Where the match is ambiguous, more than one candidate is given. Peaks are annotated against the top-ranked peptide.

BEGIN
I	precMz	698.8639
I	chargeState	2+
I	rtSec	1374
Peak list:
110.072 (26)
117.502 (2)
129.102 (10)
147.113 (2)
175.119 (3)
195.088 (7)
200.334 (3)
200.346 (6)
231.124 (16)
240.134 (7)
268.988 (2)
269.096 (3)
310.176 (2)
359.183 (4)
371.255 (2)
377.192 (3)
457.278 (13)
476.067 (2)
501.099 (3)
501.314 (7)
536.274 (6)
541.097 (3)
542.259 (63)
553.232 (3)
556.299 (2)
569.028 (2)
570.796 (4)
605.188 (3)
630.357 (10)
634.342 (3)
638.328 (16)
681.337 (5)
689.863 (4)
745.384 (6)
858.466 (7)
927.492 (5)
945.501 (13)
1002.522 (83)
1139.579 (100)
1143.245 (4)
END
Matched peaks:
175.119  y1
501.314  y4
630.357  y5
745.384  y6
858.466  y7
945.501  y8
1002.522  y9
1139.579  y10
634.342  y11++
927.492  y8-H2O
240.134  b2-H2O
377.192  b3-H2O
689.863  precursor-H2O++
195.088  internal HG
110.072  imm. H
Best match: EKHGSLDEVQVR, 0.99
Monoisotopic mass: 1395.7106 Da | Precursor error: +1.9 ppm | Bonds covered: 9 of 11 | Order not fixed by the main ion series: V9-V11

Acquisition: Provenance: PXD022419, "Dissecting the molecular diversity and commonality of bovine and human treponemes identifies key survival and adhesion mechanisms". Experimental condition: organism: Treponema phagedenis; material: cell pellet. Proteins were cut into peptides with trypsin. Data acquired on Q Exactive.